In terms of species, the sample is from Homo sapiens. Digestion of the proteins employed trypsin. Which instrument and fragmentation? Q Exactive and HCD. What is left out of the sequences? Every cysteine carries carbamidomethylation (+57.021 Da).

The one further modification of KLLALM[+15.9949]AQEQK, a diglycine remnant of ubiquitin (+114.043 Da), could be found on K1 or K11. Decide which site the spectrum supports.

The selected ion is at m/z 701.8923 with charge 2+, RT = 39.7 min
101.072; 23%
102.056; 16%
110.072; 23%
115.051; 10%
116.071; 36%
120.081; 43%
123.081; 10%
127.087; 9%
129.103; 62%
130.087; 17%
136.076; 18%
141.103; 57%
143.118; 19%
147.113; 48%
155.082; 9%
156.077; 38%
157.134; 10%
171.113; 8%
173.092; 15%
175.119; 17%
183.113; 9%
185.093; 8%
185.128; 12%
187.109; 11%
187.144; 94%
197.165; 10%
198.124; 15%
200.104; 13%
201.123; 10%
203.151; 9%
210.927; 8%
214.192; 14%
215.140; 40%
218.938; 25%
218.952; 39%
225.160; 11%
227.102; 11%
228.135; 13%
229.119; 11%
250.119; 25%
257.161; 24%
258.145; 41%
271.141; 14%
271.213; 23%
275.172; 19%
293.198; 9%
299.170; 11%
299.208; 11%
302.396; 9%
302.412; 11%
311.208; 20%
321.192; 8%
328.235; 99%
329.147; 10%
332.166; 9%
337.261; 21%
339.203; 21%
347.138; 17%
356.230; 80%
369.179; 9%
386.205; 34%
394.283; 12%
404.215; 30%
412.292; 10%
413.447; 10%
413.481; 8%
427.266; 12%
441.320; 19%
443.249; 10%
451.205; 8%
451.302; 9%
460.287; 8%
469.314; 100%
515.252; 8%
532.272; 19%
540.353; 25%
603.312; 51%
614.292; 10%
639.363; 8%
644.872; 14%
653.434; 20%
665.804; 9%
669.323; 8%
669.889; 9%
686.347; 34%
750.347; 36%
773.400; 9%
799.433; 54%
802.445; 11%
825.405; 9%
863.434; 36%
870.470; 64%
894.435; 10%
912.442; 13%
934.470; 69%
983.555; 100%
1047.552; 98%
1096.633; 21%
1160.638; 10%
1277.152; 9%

site: K1 | peptide: K[+114.0429]LLALM[+15.9949]AQEQK. Compatible with b2+ at 356.230, b3+ at 469.314 and y9+ at 1047.552: K1. Not compatible: K11.

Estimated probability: 0.99
Fragment assignments:
m/z 101.072: Imm-Q
m/z 102.056: Imm-E
m/z 129.103: y1-H2O+
m/z 130.087: y1-NH3+
m/z 147.113: y1+
m/z 257.161: y2-H2O+
m/z 258.145: y2-NH3+
m/z 275.172: y2+
m/z 328.235: a2+
m/z 329.147: int(AQE)
m/z 332.166: int(ALM[+15.9949])
m/z 339.203: b2-NH3+
m/z 347.138: int(M[+15.9949]AQ)
m/z 356.230: b2+
m/z 386.205: y3-H2O+
m/z 404.215: y3+
m/z 441.320: a3+
m/z 451.302: b3-H2O+
m/z 469.314: b3+
m/z 515.252: y4-NH3+
m/z 532.272: y4+
m/z 540.353: b4+
m/z 603.312: y5+
m/z 653.434: b5+
m/z 669.889: p-CH4SO++
m/z 686.347: y6-CH4SO+
m/z 750.347: y6+
m/z 799.433: y7-CH4SO+
m/z 863.434: y7+
m/z 870.470: y8-CH4SO+
m/z 934.470: y8+
m/z 983.555: y9-CH4SO+
m/z 1047.552: y9+
m/z 1096.633: y10-CH4SO+
m/z 1160.638: y10+